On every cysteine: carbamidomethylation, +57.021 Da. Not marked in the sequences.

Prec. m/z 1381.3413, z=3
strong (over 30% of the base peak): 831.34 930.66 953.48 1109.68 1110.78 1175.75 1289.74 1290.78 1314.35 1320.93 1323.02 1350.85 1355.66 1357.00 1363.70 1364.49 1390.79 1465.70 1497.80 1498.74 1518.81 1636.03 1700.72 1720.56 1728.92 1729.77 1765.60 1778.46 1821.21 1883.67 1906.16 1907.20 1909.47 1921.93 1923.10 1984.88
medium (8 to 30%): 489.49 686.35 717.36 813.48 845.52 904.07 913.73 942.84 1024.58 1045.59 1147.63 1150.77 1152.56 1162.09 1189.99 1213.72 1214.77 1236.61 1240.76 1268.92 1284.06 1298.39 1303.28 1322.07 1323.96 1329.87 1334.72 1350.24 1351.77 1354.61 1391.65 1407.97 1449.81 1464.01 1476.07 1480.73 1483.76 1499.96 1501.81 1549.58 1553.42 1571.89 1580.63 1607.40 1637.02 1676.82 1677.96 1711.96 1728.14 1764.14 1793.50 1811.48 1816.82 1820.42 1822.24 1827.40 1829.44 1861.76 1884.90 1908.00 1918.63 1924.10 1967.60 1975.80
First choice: AADEVAEGKLNDHFPLVVWQTGSGTQTNMNVNEVISNR isolated at M+1 [50%] or AADEVAEGKLNDHFPLVVWQ[Deamidated]TGSGTQTNMNVNEVISNR [15%] or AADEVAEGKLNDHFPLVVWQTGSGTQTNMN[Deamidated]VNEVISNR [10%]
Precursor neutral mass: 4141.002 Da (M+1 peak)
Assigned peaks (first sequence):
y17 1821.21
b14 13C 1498.74
b18 13C 1907.20
y11 1289.74
b14 1497.80
y12 1390.79
b18 1906.16
b35++ 1883.67
y7 831.34
b20++ 1110.78
y29++ 1636.03
y24++ 1323.02
y8 930.66
y10 1175.75
y11 13C 1290.78
y13 1518.81
y18 1921.93
b13 1350.85
b18++ 953.48
b17++ 904.07
y12 13C 1391.65
b14-NH3 1480.73
b7 686.35
y17 13C 1822.24
b12 1213.72
y4 489.49
b28++ 1483.76
b13 13C 1351.77
b29++ 1549.58
b25-H2O++ 1303.28
y13-NH3 1501.81
y15 1676.82
y7-H2O 813.48
y6 717.36
y16 1764.14

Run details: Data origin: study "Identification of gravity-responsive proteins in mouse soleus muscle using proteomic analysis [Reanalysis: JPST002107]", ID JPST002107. The origin of the sample is Mus musculus. For digestion, trypsin was used. Acquired on LTQ Orbitrap Elite with CID. Low-resolution MS/MS; allow 0.5 m/z on fragment masses.